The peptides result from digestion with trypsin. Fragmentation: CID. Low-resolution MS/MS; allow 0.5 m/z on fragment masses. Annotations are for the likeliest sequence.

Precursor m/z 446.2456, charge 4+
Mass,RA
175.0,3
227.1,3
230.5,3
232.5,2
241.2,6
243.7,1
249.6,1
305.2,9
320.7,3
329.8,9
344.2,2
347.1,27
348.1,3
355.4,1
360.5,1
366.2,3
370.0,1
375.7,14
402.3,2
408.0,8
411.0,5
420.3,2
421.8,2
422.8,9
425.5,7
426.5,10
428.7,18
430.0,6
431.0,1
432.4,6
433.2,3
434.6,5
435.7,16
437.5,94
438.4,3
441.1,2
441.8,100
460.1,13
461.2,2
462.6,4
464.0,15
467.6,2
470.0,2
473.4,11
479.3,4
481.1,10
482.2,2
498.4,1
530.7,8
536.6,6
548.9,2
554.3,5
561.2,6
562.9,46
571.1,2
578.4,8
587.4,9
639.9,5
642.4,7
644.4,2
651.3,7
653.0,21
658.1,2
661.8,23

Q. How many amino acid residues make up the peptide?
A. It has 13 residues.

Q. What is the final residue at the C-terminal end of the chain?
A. Arginine, R.

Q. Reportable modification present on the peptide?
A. Affirmative: a TMT 6/10/11-plex tag on the N-terminus.

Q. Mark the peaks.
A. 175.0 y1 +R; 347.1 y3 +GD; 460.1 y4 +L; 561.2 y5 +T; 658.1 y6 +P; 329.8 y6^2; 587.4 y10^2; 651.3 y11^2 +Q; 481.1 b2 +[TMT6plex]-NH; 305.2 b3^2 +Q; 562.9 b7^2; 375.7 b7^3; 408.0 b8^3 +P; 661.8 b9^2 +T; 578.4 y10-H2O^2; 653.0 b9-H2O^2; 461.2 y4 13C; 482.2 b2 13C

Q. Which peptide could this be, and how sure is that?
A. [TMT6plex]-NHQYRPVPTLGDR
Match probability: 99%
Not ruled out: -